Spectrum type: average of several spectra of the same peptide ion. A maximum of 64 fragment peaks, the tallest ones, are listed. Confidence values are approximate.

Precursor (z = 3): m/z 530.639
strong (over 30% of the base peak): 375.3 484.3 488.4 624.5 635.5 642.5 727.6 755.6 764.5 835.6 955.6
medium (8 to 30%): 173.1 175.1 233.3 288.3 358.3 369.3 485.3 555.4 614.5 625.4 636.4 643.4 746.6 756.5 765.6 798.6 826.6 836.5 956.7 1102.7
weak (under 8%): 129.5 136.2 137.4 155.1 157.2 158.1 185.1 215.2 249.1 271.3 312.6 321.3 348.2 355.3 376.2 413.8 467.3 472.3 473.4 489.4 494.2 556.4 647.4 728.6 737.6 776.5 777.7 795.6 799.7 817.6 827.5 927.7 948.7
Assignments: 175.1: y1+ +R, 288.3: y2+ +L, 375.3: y3+ +S, 488.4: y4+ +I, 635.5: y5+ +F, 764.5: y6+ +E, 835.6: y7+ +A, 948.7: y8+ +I, 369.3: b3+ +RVL, 484.3: b4+ +D, 555.4: b5+ +A, 642.5: b6+ +S, 755.6: b7+ +I, 826.6: b8+ +A, 413.8: b8++, 955.6: b9+ +E, 1102.7: b10+ +F, 157.2: y1-H2O+, 158.1: y1-NH3+, 271.3: y2-NH3+, 358.3: y3-NH3+, 746.6: y6-H2O+, 817.6: y7-H2O+, 467.3: b4-NH3+, 624.5: b6-H2O+, 737.6: b7-H2O+, 614.5: a6+, 798.6: a8+, 376.2: y3+ isotope, 485.3: b4+ isotope, 489.4: y4+ isotope, 556.4: b5+ isotope, 636.4: y5+ isotope, 643.4: b6+ isotope, 756.5: b7+ isotope, 765.6: y6+ isotope, 827.5: b8+ isotope, 836.5: y7+ isotope, 956.7: b9+ isotope
Suggested sequence: RVLDASIAEFISLR
Match confidence: 0.99
PTMs: none
Elemental formula: C71H120N20O21
Calculated monoisotopic mass: 1588.8937 Da
Intensity explained: 84%
Bond coverage: 11 of 13
Residues the ladder does not order: R1-L3

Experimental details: Source species: Zea mays. Fragmentation method: HCD. Fragments were measured at unit resolution, so match them within 0.5 m/z.